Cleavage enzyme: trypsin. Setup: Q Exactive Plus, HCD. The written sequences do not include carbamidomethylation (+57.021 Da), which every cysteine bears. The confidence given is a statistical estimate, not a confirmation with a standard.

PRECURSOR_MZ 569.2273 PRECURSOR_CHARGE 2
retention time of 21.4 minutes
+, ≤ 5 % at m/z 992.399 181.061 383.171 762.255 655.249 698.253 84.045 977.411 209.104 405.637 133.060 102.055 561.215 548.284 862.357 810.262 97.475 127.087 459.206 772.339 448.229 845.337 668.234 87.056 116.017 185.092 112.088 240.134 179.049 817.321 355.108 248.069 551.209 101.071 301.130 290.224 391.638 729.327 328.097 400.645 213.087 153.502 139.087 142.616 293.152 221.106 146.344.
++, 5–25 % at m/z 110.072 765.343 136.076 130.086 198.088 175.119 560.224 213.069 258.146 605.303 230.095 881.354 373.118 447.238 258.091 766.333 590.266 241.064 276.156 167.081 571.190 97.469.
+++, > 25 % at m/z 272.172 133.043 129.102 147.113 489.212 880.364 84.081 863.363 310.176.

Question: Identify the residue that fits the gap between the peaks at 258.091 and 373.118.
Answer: Delta = 115.027; match: asparagine (N) with deamidation (residue mass 115.027).

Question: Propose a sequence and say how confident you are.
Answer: CPN[Deamidated]CGTHYK [0.99]

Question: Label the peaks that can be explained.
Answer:
84.081,immonium K-NH3
110.072,immonium H
129.102,y1-H2O
130.086,y1-NH3
133.043,a1
136.076,immonium Y
147.113,y1
185.092,internal PN[Deamidated]-CO
213.087,internal PN[Deamidated]
230.095,a2
258.091,b2
293.152,y2-NH3
301.130,internal HY
310.176,y2
355.108,b3-H2O
373.118,b3
383.171,y6^2+
405.637,b7-H2O^2+
447.238,y3
489.212,y8^2+
548.284,y4
560.224,p-H2O^2+
605.303,y5
765.343,y6
810.262,b7-H2O
862.357,y7-H2O
880.364,y7
977.411,y8

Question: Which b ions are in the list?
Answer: b2 and b3.

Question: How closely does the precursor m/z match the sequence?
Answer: +1.9 ppm, based on a calculated m/z of 569.2262.